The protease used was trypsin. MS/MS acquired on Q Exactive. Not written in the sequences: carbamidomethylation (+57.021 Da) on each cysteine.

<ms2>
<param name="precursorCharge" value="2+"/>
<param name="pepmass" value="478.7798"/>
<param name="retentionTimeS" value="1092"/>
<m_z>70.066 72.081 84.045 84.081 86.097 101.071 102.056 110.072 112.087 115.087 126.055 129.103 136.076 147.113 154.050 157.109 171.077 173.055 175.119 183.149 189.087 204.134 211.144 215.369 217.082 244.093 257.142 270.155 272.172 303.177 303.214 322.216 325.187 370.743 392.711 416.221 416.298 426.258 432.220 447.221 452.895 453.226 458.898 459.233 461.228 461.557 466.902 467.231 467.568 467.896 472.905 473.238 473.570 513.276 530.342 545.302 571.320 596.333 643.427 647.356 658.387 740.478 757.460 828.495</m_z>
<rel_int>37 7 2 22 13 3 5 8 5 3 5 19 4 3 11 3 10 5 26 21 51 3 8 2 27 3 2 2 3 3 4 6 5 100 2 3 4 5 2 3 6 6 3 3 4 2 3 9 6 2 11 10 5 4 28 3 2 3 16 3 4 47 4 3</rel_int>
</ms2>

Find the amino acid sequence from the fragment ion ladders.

The precursor sits at m/z 478.7798 with charge 2+, so the neutral mass is 955.545 Da.

y series, C-terminal residue first, counted from water plus a proton (19.018):
y1 175.119: +156.101 = R
y2 303.214: +128.095 = K
y3 416.298: +113.084 = L/I
y4 530.342: +114.044 = N
y5 643.427: +113.085 = L/I
y6 740.478: +97.051 = P
Delta (MH+ - last y): 216.07 = possibly D + T, or E + S

Result: [216.07 Da]PLNLKR, incomplete where a mass is shown. Any L could be I.

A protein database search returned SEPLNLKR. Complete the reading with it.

Gap 216.07 -> SE (216.075)
Peptide mass: 955.545 Da (calculated).

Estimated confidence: near certain
Interpreted peaks:
70.07 P immonium
84.05 E-H2O immonium
84.08 K-NH3 immonium
86.10 L/I immonium
102.06 E immonium
112.09 R-NH3 immonium
157.11 y1-H2O
175.12 y1
183.15 int PL-CO
189.09 a2
211.14 int PL
217.08 b2
303.21 y2
322.22 y5 2+
325.19 int PLN
370.74 y6 2+
416.30 y3
426.26 y7-H2O 2+
530.34 y4
643.43 y5
740.48 y6